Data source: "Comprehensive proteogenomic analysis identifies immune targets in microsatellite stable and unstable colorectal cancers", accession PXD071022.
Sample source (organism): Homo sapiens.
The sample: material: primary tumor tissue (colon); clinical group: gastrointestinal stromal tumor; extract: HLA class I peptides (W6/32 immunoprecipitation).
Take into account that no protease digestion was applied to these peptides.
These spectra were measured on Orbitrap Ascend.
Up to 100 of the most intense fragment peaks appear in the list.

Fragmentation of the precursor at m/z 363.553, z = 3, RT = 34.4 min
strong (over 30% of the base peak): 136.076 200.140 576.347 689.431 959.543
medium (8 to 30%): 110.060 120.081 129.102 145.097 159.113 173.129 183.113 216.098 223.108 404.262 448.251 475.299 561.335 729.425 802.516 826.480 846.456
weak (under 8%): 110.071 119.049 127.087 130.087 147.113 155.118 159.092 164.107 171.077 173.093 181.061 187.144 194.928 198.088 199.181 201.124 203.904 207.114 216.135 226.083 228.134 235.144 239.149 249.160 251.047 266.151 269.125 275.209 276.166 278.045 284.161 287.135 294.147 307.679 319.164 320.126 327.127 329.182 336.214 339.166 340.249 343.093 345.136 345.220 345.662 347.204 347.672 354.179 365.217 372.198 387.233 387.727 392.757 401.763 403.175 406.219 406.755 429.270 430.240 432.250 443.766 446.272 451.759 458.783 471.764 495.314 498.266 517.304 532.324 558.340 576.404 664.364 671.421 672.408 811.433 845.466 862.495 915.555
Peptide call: ATNILTATRK, confident, 99%
PTMs: none
Chemical formula: C46H85N15O15
Calculated monoisotopic mass: 1087.6350 Da
Intensity explained: 38%
Protein: Arf-GAP with coiled-coil, ANK repeat and PH domain-containing protein 2 (ACAP2, Q15057)
Protein positions: 155-164
Measured neutral mass: 1087.637 Da
Peaks accounted for:
| m/z | ion |
|---|---|
| 576.347 | y5 |
| 689.431 | y6 |
| 475.299 | y4 |
| 129.102 | y1-H2O |
| 145.097 | a2 |
| 802.516 | y7 |
| 404.262 | y3 |
| 130.087 | y1-NH3 |
| 671.421 | y6-H2O |
| 269.125 | b3-H2O |
| 329.182 | internal TNI |
| 401.763 | y7++ |
| 173.093 | b2 |
| 430.240 | internal TATR |
| 287.135 | b3 |
| 147.113 | y1 |
| 392.757 | y7-H2O++ |
| 336.214 | y6-H2O++ |
| 558.340 | y5-H2O |
| 672.408 | y6-NH3 |
| 345.220 | y6++ |
| 387.233 | y3-NH3 |
| 458.783 | y8++ |